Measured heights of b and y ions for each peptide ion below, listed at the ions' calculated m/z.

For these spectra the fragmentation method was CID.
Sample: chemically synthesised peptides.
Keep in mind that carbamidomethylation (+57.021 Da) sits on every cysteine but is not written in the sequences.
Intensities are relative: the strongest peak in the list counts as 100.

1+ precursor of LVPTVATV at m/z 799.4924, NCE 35
411.26	3 [b4],
510.33	10 [b5],
581.37	20 [b6],
587.34	100 [y6],
682.41	24 [b7]

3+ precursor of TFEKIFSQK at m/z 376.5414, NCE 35
147.11	5 [y1],
249.12	21 [b2],
255.14	4 [y4++],
275.17	2 [y2],
310.18	2 [b5++],
311.68	5 [y5++],
362.20	13 [y3],
383.71	1 [b6++],
440.25	100 [y7++],
491.26	10 [b8++],
506.26	5 [b4],
509.27	11 [y4],
513.78	52 [y8++],
619.34	1 [b5],
622.36	4 [y5]

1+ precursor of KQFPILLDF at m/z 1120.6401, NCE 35
404.23	5 [b3],
501.28	2 [b4],
507.28	4 [y4],
614.37	13 [b5],
717.42	55 [y6],
727.45	32 [b6],
840.53	82 [b7],
864.49	45 [y7],
955.56	100 [b8],
992.55	13 [y8]

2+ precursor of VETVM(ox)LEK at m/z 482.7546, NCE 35
147.11	2 [y1],
229.12	42 [b2],
318.18	4 [y5++],
330.17	6 [b3],
368.70	4 [y6++],
389.24	10 [y3],
429.23	12 [b4],
433.22	98 [y7++],
536.27	6 [y4],
576.27	6 [b5],
635.34	17 [y5],
736.39	100 [y6],
818.40	4 [b7],
865.43	8 [y7]

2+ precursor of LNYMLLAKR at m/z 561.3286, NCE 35
175.12	9 [y1],
228.13	25 [b2],
300.71	2 [y5++],
303.21	11 [y2],
366.23	2 [y6++],
374.25	30 [y3],
391.20	48 [b3],
447.77	71 [y7++],
487.34	51 [y4],
504.79	52 [y8++],
522.24	11 [b4],
600.42	62 [y5],
635.32	9 [b5],
731.46	100 [y6],
748.41	5 [b6],
819.44	5 [b7],
894.52	64 [y7],
947.54	2 [b8],
1008.57	4 [y8]

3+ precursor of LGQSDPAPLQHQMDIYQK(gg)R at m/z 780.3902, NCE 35
299.17	4 [b3],
354.69	2 [y4++],
386.20	1 [b4],
417.26	2 [y2],
501.23	17 [b5],
534.27	1 [y7++],
545.32	3 [y3],
598.28	1 [b6],
636.82	2 [b12++],
666.83	7 [y9++],
669.32	7 [b7],
702.34	3 [b13++],
708.38	8 [y4],
730.86	4 [y10++],
759.85	6 [b14++],
766.37	1 [b8],
816.40	2 [b15++],
821.46	6 [y5],
835.93	23 [y12++],
871.44	6 [y13++],
897.93	2 [b16++],
919.97	100 [y14++],
936.49	3 [y6],
977.48	17 [y15++],
1007.52	1 [b10],
1021.00	20 [y16++],
1067.53	4 [y7],
1083.03	1 [b18++],
1085.03	3 [y17++],
1113.54	4 [y18++],
1195.59	1 [y8]

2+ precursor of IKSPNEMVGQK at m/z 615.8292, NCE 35
242.19	17 [b2],
281.65	1 [y5++],
329.22	9 [b3],
332.19	4 [y3],
426.27	2 [b4],
431.26	3 [y4],
451.72	2 [y8++],
478.75	1 [b9++],
495.24	8 [y9++],
540.31	2 [b5],
542.78	9 [b10++],
559.29	21 [y10++],
562.30	5 [y5],
669.36	2 [b6],
691.34	1 [y6],
800.40	2 [b7],
805.39	2 [y7],
899.47	5 [b8],
902.44	43 [y8],
956.49	2 [b9],
989.47	100 [y9],
1084.55	8 [b10]

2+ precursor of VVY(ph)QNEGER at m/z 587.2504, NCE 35
175.12	2 [y1],
199.14	11 [b2],
304.16	2 [y2],
361.18	16 [y3],
442.17	17 [b3],
488.18	5 [y7++],
490.23	7 [y4],
537.72	29 [y8++],
570.23	9 [b4],
604.27	17 [y5],
684.28	4 [b5],
732.33	19 [y6],
813.32	6 [b6],
975.36	100 [y7],
999.38	3 [b8],
1074.43	2 [y8]

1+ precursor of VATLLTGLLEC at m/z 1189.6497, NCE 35
498.33	4 [b5],
599.38	5 [b6],
656.40	9 [b7],
692.33	16 [y6],
769.48	58 [b8],
805.41	14 [y7],
882.57	85 [b9],
918.50	4 [y8],
1011.61	100 [b10],
1019.54	6 [y9]

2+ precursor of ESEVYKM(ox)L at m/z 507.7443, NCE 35
217.08	3 [b2],
279.14	12 [y2],
335.19	1 [y5++],
346.12	5 [b3],
399.71	27 [y6++],
407.23	68 [y3],
442.20	11 [b7++],
443.22	5 [y7++],
445.19	7 [b4],
570.30	100 [y4],
608.26	4 [b5],
669.36	22 [y5],
736.35	6 [b6],
798.41	7 [y6],
883.39	6 [b7]

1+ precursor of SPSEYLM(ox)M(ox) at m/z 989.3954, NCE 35
313.09	25 [y2],
401.17	7 [b4],
426.17	44 [y3],
564.23	34 [b5],
589.24	55 [y4],
677.31	100 [b6],
718.28	14 [y5],
805.31	31 [y6],
824.35	70 [b7],
902.36	9 [y7]